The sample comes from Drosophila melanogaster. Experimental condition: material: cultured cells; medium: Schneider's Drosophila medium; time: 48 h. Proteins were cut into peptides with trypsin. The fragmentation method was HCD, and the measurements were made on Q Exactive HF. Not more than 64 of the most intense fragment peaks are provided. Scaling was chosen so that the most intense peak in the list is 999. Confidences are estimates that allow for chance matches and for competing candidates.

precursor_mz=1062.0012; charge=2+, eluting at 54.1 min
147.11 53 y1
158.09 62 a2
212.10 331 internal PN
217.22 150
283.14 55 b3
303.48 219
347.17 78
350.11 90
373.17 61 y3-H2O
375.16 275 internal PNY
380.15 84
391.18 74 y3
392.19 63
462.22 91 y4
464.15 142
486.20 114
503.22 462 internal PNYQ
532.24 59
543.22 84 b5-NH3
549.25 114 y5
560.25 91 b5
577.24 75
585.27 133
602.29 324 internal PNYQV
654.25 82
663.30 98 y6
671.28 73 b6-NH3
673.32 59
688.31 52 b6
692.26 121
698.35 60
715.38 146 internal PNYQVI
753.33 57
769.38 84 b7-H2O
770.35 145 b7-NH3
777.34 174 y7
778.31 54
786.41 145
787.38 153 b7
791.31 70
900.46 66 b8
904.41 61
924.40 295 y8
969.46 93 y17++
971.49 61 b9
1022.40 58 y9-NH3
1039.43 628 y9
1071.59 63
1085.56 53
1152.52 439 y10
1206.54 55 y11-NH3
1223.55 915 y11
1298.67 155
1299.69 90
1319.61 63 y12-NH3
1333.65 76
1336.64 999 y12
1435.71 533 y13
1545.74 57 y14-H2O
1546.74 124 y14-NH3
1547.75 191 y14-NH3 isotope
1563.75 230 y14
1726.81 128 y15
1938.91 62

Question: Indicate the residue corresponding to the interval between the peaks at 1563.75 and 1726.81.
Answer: gap=163.06; residue=tyrosine (Y); residue mass=163.06

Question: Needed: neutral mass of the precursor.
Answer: Applying (m/z − 1.00728) × 2 yields 2121.988 Da.

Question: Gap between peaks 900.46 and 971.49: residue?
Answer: A residue mass of 71.04, that of alanine (A), matches the observed gap of 71.03.

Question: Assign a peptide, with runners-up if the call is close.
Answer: NAPNYQVIAIDFNNSAEDK
Certainty: good, 90%

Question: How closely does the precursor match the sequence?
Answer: Computed m/z 1062.0056, giving -4.2 ppm error.